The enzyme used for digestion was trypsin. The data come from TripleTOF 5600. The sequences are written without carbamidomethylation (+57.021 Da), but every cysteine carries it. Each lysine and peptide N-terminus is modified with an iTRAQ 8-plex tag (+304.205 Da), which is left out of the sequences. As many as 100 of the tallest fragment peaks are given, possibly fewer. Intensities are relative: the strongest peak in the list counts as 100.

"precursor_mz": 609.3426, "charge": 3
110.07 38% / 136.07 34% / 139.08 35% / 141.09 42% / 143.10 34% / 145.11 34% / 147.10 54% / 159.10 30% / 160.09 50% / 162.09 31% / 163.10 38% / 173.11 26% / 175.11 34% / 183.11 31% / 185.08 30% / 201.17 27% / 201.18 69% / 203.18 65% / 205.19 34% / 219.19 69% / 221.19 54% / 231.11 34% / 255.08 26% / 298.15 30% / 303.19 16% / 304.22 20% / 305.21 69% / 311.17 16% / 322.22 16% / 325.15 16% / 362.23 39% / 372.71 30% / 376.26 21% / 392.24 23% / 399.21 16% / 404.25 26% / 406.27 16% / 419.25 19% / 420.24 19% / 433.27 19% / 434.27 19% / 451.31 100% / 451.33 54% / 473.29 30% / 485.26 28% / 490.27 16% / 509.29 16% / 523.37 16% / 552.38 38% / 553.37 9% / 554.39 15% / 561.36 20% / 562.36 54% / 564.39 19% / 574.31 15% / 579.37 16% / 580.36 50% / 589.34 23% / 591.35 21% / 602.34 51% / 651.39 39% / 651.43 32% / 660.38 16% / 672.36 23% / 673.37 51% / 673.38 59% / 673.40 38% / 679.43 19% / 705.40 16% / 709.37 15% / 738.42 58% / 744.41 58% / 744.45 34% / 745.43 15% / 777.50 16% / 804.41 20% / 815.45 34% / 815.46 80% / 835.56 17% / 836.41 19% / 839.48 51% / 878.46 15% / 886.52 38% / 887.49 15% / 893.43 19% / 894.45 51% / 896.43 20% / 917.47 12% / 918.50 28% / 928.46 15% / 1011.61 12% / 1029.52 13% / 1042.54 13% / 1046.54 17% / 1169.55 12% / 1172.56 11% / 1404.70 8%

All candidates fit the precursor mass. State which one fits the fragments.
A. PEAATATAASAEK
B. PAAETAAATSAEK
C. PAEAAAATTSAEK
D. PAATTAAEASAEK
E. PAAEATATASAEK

Chosen: C (PAEAAAATTSAEK).

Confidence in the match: 0.99
Interpreted peaks: [(673.38, "b(4)"), (744.41, "b(5)"), (738.42, "y(4)"), (562.36, "y(2)-H2O"), (451.33, "y(1)"), (839.48, "y(5)"), (602.34, "b(3)"), (580.36, "y(2)"), (651.39, "y(3)"), (815.45, "b(6)"), (420.24, "y(5)++")]